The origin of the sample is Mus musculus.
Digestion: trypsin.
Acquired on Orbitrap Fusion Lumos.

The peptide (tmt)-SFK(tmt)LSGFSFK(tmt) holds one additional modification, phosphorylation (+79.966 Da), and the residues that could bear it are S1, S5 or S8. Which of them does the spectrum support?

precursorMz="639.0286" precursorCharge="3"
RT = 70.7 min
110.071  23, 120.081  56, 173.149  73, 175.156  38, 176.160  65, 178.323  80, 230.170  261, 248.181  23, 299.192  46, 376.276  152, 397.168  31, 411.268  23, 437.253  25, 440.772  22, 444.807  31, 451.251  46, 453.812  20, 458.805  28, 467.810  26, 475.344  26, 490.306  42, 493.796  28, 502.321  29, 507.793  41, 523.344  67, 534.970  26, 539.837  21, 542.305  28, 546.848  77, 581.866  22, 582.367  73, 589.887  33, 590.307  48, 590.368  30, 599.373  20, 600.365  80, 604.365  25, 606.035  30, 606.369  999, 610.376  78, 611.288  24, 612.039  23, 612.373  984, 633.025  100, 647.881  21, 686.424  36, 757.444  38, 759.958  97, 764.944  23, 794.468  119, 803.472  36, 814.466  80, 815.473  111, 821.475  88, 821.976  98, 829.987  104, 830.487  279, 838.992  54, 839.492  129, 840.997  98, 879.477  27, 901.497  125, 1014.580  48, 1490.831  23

Site: S1. Peptide: (tmt)-S(ph)FK(tmt)LSGFSFK(tmt). The evidence from y(9)++ at 759.958, b(3) at 901.497 and b(4) at 1014.580 fits S1 and not S5. What is seen for y(9)++ at 759.958, y(5) at 814.466 and b(3) at 901.497 fits S1 and does not fit S8.

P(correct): 99%
What each peak is: 606.369 precursor-H3PO4+++, 230.170 intact tag, 376.276 y(1), 901.497 b(3), 633.025 precursor-H2O+++, 759.958 y(9)++, 814.466 y(5), 610.376 y(3), 523.344 y(2), 120.081 imm(F), 1014.580 b(4), 451.251 b(3)++, 507.793 b(4)++, 757.444 y(4), 686.424 y(8)++, 397.168 b(1), 502.321 b(5)-H3PO4++, 458.805 b(4)-H3PO4++, 542.305 b(5)-H2O++, 604.365 b(7)-H3PO4++, 647.881 b(8)-H3PO4++